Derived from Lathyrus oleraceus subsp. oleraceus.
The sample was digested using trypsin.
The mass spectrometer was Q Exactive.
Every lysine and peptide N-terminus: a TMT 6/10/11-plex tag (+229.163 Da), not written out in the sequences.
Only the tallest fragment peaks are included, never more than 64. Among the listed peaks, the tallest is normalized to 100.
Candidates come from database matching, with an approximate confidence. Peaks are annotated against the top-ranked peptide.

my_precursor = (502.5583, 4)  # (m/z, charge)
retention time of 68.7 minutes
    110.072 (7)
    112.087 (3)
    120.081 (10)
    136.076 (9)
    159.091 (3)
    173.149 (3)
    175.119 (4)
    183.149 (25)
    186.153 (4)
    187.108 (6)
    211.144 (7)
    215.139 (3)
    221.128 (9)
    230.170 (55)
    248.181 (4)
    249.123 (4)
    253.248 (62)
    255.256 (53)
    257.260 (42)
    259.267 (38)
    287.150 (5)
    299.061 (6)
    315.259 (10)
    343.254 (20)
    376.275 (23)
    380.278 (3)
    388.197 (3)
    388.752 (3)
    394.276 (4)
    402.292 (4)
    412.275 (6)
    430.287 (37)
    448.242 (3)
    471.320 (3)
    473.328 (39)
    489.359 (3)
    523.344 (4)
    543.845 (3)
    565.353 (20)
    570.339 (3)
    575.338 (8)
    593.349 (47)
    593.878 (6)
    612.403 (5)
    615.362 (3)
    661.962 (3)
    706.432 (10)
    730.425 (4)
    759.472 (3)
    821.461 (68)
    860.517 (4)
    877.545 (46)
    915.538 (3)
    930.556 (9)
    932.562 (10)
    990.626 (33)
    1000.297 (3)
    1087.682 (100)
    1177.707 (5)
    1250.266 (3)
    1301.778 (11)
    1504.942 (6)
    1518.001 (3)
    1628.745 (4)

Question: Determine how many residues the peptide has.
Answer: 13 residues in total.

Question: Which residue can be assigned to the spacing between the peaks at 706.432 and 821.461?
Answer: The residue matching the gap of 115.029 is aspartate (D), residue mass 115.027.

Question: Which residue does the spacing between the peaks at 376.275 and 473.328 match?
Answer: The spacing of 97.053 matches proline (P), whose residue mass is 97.053.

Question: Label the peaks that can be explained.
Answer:
y1 376.275
y2 473.328
y4 2+ 388.752
y5 877.545
y6 990.626
y7 1087.682
y8 2+ 593.878
y9 1301.778
b1 343.254
b2 430.287
b3 593.349
b4 706.432
b5 821.461
y3-NH3 612.403
y4-NH3 759.472
y5-NH3 860.517
b2-H2O 412.275
b3-H2O 575.338
a1 315.259
a2 402.292
a3 565.353
int PI-CO 183.149
int PI 211.144
int IT 215.139
int TF-CO 221.128
int TF 249.123
int PITFR 615.362
imm. R-NH3 112.087
imm. F 120.081
imm. Y 136.076
whole tag 230.170

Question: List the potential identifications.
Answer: ISYIDVPITFRPK, probability 0.99